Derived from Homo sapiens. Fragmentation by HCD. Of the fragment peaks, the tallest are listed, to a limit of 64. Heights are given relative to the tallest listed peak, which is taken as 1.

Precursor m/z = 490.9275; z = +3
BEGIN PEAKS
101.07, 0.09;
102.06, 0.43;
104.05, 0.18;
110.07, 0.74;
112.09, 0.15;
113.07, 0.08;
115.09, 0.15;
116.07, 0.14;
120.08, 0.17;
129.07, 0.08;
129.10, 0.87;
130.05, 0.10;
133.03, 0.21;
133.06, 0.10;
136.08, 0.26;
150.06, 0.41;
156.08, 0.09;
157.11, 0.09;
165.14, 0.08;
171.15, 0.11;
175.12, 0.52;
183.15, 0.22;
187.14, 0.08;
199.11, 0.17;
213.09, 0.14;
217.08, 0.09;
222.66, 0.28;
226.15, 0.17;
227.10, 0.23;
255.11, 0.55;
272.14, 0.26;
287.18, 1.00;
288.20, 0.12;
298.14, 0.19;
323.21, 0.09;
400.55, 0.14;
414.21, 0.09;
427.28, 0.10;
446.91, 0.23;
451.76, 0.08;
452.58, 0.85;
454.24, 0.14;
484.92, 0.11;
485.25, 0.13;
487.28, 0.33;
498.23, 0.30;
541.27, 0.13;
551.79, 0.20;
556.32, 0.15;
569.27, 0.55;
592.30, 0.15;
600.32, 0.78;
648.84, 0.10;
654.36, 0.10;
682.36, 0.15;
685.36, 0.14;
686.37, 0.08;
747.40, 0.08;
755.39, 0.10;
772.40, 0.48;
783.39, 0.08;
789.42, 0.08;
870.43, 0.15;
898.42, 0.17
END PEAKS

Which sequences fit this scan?
DRPEAISEERLR
Reliability: secure

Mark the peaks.
- 102.06: E immonium
- 112.09: R-NH3 immonium
- 157.11: y1-H2O
- 175.12: y1
- 199.11: PE-CO internal
- 217.08: SE internal
- 222.66: y3 2+
- 227.10: PE internal
- 255.11: b2-NH3
- 272.14: b2
- 287.18: y4 2+
- 288.20: y2
- 298.14: PEA internal
- 400.55: y10 3+
- 427.28: y3-NH3
- 451.76: y7 2+
- 452.58: y11 3+
- 454.24: RPEA internal
- 484.92: parent-H2O 3+
- 485.25: parent-NH3 3+
- 487.28: y8 2+
- 498.23: b4
- 541.27: a5
- 551.79: y9 2+
- 556.32: y4-NH3
- 569.27: b5
- 600.32: y10 2+
- 654.36: a6
- 682.36: b6
- 685.36: y5-NH3
- 772.40: y6-NH3
- 789.42: y6
- 870.43: a8
- 898.42: b8